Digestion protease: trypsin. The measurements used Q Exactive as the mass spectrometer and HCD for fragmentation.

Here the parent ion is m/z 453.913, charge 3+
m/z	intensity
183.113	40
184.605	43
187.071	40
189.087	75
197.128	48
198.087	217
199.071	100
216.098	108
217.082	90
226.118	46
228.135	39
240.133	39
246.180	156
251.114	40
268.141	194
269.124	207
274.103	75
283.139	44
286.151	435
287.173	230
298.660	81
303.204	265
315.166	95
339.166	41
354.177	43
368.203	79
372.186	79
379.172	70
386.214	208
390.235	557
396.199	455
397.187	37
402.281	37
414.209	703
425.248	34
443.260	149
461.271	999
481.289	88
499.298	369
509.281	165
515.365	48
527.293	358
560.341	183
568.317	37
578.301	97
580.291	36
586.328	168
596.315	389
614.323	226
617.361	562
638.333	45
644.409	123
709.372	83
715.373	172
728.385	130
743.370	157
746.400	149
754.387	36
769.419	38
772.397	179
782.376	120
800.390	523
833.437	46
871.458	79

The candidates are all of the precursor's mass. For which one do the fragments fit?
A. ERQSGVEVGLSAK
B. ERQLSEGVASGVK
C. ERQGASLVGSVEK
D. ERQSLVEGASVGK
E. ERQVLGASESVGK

B, which is ERQLSEGVASGVK. The number of matched b and y ions is 2 for A, 15 for B, 2 for C, 7 for D and 4 for E.

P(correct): 0.99
Ions assigned:
187.071,int. EG
189.087,int. SE-28
198.087,int. ASG-18
199.071,int. SE-18
216.098,int. ASG
217.082,int. SE
228.135,int. GVA
246.180,y2
268.141,b2-18
269.124,b2-17
274.103,int. SEG
286.151,b2
298.660,b5-18^2
303.204,y3
315.166,int. GVAS
372.186,b6^2
386.214,a3
390.235,y4
396.199,b3-18
397.187,b3-17
414.209,b3
443.260,y5-18
461.271,y5
499.298,a4
509.281,b4-18
527.293,b4
560.341,y6
586.328,a5
596.315,b5-18
614.323,b5
617.361,y7
715.373,a6
743.370,b6
746.400,y8
772.397,a7
782.376,b7-18
800.390,b7
833.437,y9